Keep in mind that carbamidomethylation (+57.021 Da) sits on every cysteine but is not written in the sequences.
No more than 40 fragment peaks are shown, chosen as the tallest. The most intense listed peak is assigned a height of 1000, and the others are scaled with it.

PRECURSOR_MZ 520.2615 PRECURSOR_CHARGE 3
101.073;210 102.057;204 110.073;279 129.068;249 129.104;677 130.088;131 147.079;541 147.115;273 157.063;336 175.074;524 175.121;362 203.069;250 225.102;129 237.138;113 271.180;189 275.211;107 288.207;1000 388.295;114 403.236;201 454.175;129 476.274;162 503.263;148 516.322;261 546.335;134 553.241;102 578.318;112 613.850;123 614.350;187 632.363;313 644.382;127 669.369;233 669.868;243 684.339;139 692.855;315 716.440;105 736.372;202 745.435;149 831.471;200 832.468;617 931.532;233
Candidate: SSNDSHVSTQLDLR [0.99]
Formula: C62H103N21O26
Theoretical neutral mass: 1557.7383 Da
Precursor mass error: +15.6 ppm
Matched intensity: 63%
Bonds covered: 11 of 13
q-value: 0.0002
Protein: Endonuclease MutS2 (mutS2, A0AAW9JPK1)
Protein positions: 703-716
Species: Carnobacterium maltaromaticum
Observed mass: 1557.763 Da
Stretches of unproven order: N3-D4, S5-H6
Fragment ions:
* 175.121 = y1
* 288.207 = y2
* 403.236 = y3
* 516.322 = y4
* 644.382 = y5
* 745.435 = y6
* 832.468 = y7
* 931.532 = y8
* 578.318 = y10++
* 692.855 = y12++
* 736.372 = y13++
* 175.074 = b2
* 271.180 = y2-NH3
* 684.339 = y12-NH3++
* 157.063 = b2-H2O
* 147.079 = a2
* 203.069 = int(DS)
* 225.102 = int(SH)
* 237.138 = int(HV)
* 454.175 = int(NDSH)
* 101.073 = Imm-Q
* 110.073 = Imm-H

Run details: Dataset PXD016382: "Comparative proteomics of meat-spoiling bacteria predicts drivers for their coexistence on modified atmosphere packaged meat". The digest was prepared with trypsin. The spectra come from Q Exactive HF-X, and fragmentation was by HCD.